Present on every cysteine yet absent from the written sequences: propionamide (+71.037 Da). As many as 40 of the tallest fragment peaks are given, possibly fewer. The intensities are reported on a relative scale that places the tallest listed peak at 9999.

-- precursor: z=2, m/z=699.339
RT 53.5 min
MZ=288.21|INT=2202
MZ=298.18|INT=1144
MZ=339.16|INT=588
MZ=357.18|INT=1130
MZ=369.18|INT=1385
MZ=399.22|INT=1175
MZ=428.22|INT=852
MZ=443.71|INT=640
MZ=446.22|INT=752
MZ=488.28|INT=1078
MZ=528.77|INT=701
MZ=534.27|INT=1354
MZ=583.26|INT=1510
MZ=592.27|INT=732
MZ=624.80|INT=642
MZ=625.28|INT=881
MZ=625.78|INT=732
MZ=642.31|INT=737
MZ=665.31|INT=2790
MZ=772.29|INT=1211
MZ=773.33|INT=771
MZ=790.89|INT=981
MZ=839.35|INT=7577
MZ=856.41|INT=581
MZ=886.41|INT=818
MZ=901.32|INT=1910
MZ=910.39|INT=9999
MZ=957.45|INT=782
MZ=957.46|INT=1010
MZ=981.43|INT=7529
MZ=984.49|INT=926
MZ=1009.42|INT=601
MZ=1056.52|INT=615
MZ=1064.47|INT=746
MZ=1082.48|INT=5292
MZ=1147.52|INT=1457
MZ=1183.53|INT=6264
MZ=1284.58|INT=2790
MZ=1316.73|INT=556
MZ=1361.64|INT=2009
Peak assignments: 288.21 y2 | 534.27 y4 | 665.31 y5 | 839.35 y6 | 910.39 y7 | 981.43 y8 | 1082.48 y9 | 1183.53 y10 | 592.27 y10^2 | 1284.58 y11 | 488.28 b5 | 1064.47 y9-H2O | 583.26 y10-H2O^2 | 298.18 b3-H2O | 399.22 b4-H2O
Top candidate: ITTTAACMMDLR
Estimated probability: 0.99
Molecular formula: C56H100N16O19S3
Bonds covered: 9 of 11
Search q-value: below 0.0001
Precursor neutral mass: 1396.663 Da
Order taken from the database: M9-D10, L11-R12

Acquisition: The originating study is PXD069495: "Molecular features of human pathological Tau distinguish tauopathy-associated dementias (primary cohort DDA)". Sample: Homo sapiens. Sample conditions: material: cerebral cortex; clinical group: Alzheimer disease; extract: sarkosyl-insoluble fraction. Proteins were proteolysed with trypsin. Instrument for these spectra: timsTOF Pro.